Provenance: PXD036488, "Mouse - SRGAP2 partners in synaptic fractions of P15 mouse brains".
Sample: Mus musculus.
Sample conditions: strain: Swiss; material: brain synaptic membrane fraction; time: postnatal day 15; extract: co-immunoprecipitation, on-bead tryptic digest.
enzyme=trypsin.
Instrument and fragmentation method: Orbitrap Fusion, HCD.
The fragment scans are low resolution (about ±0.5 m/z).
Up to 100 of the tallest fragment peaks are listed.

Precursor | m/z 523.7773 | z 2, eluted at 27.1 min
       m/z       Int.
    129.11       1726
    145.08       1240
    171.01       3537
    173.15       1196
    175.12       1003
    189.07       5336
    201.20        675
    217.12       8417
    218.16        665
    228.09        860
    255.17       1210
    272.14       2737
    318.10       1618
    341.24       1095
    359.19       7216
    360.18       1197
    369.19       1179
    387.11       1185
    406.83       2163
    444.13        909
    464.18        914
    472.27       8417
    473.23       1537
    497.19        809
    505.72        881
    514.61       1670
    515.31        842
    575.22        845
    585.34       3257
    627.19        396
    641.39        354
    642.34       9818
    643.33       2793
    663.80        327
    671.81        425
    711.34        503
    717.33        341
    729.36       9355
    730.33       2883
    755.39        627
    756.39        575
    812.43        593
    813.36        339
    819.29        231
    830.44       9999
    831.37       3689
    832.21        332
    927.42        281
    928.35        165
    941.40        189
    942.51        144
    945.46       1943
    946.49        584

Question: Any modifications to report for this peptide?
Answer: No modifications to list.

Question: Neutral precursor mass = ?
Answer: Mass (neutral) 1045.540 Da, computed as (m/z − 1.00728) × 2.

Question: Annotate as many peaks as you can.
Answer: y8 at 830.44, y6 at 642.34, y7 at 729.36, b2 at 217.12, y4 at 472.27, y3 at 359.19, a2 at 189.07, y8 13C at 831.37, y5 at 585.34, y7 13C at 730.33, y6 13C at 643.33, y2 at 272.14, y8-H2O++ at 406.83, y9 at 945.46, parent-H2O++ at 514.61, b3 at 318.10, y2-NH3 at 255.17, y3 13C at 360.18, b4-H2O at 387.11, y3-H2O at 341.24, y1 at 175.12, y9-H2O++ at 464.18, b5-H2O at 444.13, b6 at 575.22, y8-H2O at 812.43, y9 13C at 946.49, y7-H2O at 711.34, y9-H2O at 927.42

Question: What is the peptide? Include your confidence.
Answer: TDTSGLLSPR [very high]

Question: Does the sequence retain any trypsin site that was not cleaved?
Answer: Zero missed sites.

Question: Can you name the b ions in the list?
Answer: b2, b3 and b6.

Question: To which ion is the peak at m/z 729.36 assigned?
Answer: m/z 729.36 corresponds to y7, i.e. the last 7 residues (SGLLSPR), charge 1+.

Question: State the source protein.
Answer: Microtubule-associated tumor suppressor candidate 2 homolog (Mtus2, Q3UHD3), residues 469 to 478.